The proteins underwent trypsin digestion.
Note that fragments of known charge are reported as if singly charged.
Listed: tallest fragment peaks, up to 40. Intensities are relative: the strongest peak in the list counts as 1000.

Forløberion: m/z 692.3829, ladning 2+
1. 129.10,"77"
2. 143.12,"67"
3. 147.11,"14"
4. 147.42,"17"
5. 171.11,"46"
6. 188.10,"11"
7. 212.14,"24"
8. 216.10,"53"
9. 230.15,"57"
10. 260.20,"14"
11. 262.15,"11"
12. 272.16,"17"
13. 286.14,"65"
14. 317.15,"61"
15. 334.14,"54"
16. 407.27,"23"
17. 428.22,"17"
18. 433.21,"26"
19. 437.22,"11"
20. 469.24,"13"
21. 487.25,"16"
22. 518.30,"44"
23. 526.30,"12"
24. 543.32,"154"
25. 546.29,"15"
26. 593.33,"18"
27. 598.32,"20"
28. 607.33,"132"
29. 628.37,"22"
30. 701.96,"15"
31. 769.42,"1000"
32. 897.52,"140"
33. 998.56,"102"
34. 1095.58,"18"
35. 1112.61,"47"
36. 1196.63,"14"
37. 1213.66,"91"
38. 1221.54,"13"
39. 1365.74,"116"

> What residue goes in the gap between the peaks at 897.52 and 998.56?
The step is 101.04; threonine (T) has residue mass 101.05 and matches it.

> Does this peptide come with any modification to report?
Nope.

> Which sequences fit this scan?
AVTNTKPEPIASR
Certainty: confident, 99%
Not ruled out: none close

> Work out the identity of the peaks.
769.42 = y7+; 543.32 = y5+; 897.52 = y8+; 607.33 = y11++; 998.56 = y9+; 1213.66 = y11+; 143.12 = a2+; 317.15 = internal-TNT; 230.15 = internal-TK; 216.10 = internal-TN; 1112.61 = y10+; 171.11 = b2+; 212.14 = internal-TK-H2O; 598.32 = b6-NH3+; 1095.58 = y10-NH3+; 272.16 = b3+; 487.25 = b5+; 1196.63 = y11-NH3+; 469.24 = b5-H2O+; 262.15 = y2+; 188.10 = internal-TN-CO

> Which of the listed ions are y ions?
y2, y5, y7, y8, y9, y10 and y11.

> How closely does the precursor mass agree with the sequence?
Against the calculated m/z of 692.3832, the error is -0.4 ppm.

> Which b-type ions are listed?
b2, b3 and b5.

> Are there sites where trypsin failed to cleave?
Missed sites: 0.